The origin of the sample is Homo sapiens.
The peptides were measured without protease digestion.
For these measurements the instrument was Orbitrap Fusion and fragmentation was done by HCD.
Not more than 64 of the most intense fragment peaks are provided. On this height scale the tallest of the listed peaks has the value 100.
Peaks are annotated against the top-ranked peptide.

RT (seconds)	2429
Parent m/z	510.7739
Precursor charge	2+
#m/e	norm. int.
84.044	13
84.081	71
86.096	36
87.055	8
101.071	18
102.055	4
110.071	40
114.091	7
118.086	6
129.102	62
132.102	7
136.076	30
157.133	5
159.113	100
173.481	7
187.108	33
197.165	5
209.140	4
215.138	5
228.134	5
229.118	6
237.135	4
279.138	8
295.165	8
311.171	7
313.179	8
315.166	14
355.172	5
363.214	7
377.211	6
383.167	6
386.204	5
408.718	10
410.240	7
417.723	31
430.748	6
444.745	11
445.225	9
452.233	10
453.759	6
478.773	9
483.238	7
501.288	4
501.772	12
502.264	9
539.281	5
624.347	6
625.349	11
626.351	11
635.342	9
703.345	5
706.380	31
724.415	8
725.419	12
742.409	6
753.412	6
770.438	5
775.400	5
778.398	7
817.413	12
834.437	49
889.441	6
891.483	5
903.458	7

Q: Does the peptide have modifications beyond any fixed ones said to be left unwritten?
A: Yes, modified as follows: oxidation on M8.

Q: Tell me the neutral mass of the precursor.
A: The neutral mass is 1019.533 Da, from (m/z − 1.00728) × 2.

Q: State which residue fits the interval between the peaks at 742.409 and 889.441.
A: A difference of 147.032 is observed; it matches methionine (M) with oxidation, residue mass 147.035.

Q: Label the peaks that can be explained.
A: [(132.102, "y1+"), (279.138, "y2+"), (635.342, "y5+"), (706.380, "y6+"), (834.437, "y7+"), (417.723, "y7++"), (187.108, "b2+"), (315.166, "b3+"), (386.204, "b4+"), (742.409, "b7+"), (889.441, "b8+"), (445.225, "b8++"), (114.091, "y1-H2O+"), (215.138, "y2-CH4SO+"), (770.438, "y7-CH4SO+"), (817.413, "y7-NH3+"), (408.718, "y7-H2O++"), (159.113, "a2+"), (478.773, "prec-CH4SO++"), (501.772, "prec-H2O++"), (502.264, "prec-NH3++"), (228.134, "int(VQ)"), (229.118, "int(VE)"), (84.044, "imm(E-H2O)"), (84.081, "imm(K-NH3)"), (86.096, "imm(L/I)"), (101.071, "imm(Q)"), (102.055, "imm(E)")]

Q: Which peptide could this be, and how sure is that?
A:
1. SVQAKVEM[Oxidation]L (99%)

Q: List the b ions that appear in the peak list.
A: b2, b3, b4, b7 and b8.